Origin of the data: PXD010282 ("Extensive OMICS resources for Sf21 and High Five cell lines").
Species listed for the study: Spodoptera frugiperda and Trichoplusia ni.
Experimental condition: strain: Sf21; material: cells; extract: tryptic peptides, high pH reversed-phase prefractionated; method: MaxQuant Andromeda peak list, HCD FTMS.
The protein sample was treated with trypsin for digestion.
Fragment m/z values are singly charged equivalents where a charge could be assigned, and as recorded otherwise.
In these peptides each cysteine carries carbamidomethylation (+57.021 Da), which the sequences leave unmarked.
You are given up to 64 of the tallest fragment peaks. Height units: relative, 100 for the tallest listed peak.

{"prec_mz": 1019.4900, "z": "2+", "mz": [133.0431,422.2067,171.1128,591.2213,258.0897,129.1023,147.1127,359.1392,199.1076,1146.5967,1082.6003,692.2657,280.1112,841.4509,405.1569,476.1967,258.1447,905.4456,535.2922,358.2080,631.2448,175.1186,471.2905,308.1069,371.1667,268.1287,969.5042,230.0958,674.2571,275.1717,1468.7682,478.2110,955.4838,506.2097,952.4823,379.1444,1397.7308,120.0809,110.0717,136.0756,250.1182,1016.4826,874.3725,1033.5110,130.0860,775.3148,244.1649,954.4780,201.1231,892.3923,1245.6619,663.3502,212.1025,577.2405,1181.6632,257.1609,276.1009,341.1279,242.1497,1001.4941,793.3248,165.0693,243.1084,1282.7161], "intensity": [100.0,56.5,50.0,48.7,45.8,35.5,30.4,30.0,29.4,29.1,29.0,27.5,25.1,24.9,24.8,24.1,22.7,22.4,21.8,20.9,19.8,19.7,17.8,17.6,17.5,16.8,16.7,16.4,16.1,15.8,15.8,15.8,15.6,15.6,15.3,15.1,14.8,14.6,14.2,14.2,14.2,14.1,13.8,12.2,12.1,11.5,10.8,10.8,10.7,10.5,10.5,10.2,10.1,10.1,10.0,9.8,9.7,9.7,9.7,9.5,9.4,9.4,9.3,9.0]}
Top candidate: TPCFADTVLQNQQIM(+15.99)QK (prob. 99%)
PTMs: oxidation on M15; Monoisotopic mass: 2036.9659 Da; Backbone bonds with an ion: 14 of 16; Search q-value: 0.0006; Neutral mass: 2036.965 Da; Residues the ladder does not order: T1-P2, N11-Q12
Peak assignments: 147.11 = y1 | 275.17 = y2 | 422.21 = y3 | 535.29 = y4 | 663.35 = y5 | 905.45 = y7 | 1033.51 = y8 | 1146.60 = y9 | 1245.66 = y10 | 199.11 = b2 | 359.14 = b3 | 506.21 = b4 | 577.24 = b5 | 692.27 = b6 | 793.32 = b7 | 892.39 = b8 | 129.10 = y1-H2O | 130.09 = y1-NH3 | 257.16 = y2-H2O | 258.14 = y2-NH3 | 358.21 = y3-CH4SO | 471.29 = y4-CH4SO | 841.45 = y7-CH4SO | 1016.48 = y8-NH3 | 1082.60 = y9-CH4SO | 1181.66 = y10-CH4SO | 1282.72 = y11-CH4SO | 1397.73 = y12-CH4SO | 1468.77 = y13-CH4SO | 341.13 = b3-H2O | 674.26 = b6-H2O | 775.31 = b7-H2O | 874.37 = b8-H2O | 171.11 = a2 | 478.21 = a4 | 371.17 = int. QNQ | 379.14 = int. CFA | 405.16 = int. PCF | 476.20 = int. PCFA | 591.22 = int. PCFAD | 120.08 = immonium F | 133.04 = immonium C(cam)